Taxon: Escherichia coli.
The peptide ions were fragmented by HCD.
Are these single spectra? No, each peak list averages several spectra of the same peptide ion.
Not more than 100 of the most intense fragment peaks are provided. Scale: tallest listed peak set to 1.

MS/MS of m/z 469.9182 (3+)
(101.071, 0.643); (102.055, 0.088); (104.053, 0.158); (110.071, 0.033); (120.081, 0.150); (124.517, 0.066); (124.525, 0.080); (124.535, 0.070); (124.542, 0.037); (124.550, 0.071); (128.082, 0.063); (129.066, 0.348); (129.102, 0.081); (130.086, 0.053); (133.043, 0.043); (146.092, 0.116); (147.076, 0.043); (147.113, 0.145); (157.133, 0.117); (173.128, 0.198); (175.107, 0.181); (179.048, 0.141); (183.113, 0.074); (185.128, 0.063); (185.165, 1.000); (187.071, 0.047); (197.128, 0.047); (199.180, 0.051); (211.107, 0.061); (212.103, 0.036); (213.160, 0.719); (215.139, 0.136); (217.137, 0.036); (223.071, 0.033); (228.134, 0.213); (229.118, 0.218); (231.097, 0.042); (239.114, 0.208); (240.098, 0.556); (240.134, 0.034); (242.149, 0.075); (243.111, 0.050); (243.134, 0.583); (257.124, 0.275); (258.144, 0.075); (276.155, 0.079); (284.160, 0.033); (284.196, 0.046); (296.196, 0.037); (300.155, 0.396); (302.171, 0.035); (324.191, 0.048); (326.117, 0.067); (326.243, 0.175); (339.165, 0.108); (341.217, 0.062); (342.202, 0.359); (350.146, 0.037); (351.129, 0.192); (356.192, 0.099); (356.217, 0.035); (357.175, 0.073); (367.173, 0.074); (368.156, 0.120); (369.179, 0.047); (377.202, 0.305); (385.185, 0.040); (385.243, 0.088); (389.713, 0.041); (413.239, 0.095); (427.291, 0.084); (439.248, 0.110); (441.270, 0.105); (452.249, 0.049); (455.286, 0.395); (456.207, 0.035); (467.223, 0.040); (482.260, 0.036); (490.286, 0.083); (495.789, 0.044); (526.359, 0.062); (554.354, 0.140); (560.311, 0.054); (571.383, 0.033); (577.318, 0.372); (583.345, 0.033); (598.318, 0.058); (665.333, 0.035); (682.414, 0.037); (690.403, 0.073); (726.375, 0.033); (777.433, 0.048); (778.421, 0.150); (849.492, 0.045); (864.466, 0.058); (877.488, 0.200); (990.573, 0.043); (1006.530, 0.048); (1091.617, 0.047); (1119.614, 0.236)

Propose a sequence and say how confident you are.
1) IDAIMSSLSITEK | 99%

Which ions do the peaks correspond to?
102.055,imm E
104.053,imm M
129.102,y(1)-H2O
130.086,y(1)-NH3
147.113,y(1)
211.107,b(2)-H2O
229.118,b(2)
258.144,y(2)-H2O
276.155,y(2)
300.155,b(3)
377.202,y(3)
385.243,a(4)
413.239,b(4)
490.286,y(4)
577.318,y(5)
690.403,y(6)
777.433,y(7)
864.466,y(8)

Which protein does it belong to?
Histidine-binding periplasmic protein (hisJ, P0AEU0), residues 86 to 98.

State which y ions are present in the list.
y1, y2, y3, y4, y5, y6, y7 and y8.

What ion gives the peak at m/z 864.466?
m/z: 864.466 | Ion: y(8) | Description: the last 8 residues (SSLSITEK), charge 1+